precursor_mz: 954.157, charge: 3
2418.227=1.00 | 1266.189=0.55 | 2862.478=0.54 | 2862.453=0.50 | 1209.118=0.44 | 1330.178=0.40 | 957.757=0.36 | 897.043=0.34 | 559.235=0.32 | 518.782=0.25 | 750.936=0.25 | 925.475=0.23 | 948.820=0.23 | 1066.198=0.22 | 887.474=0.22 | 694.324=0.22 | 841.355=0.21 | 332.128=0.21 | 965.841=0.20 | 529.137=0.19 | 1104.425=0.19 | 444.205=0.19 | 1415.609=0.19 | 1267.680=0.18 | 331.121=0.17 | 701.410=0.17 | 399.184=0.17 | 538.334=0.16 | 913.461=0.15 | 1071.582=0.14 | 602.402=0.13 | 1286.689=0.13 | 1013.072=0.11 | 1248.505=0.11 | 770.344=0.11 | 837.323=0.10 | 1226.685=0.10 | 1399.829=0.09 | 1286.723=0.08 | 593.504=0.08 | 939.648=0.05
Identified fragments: 1209.118 (y20++) | 1330.178 (y22++) | 331.121 (b3+) | 444.205 (b4+) | 559.235 (b5+) | 837.323 (b7+) | 1248.505 (b10+)
Candidate peptides:
- SNELDYDTFYLTLPQHSAYTILKK [90%]
Elemental formula: C132H198N30O41 | Monoisotopic mass: 2859.4331 Da | Matched intensity: 18% | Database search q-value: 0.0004 | Observed mass: 2859.449 Da

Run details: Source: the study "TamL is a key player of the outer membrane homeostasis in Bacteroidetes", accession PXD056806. Origin (species): Flavobacterium johnsoniae. Experimental condition: medium: CYE medium. The digesting enzyme was trypsin. Instrument = timsTOF Pro.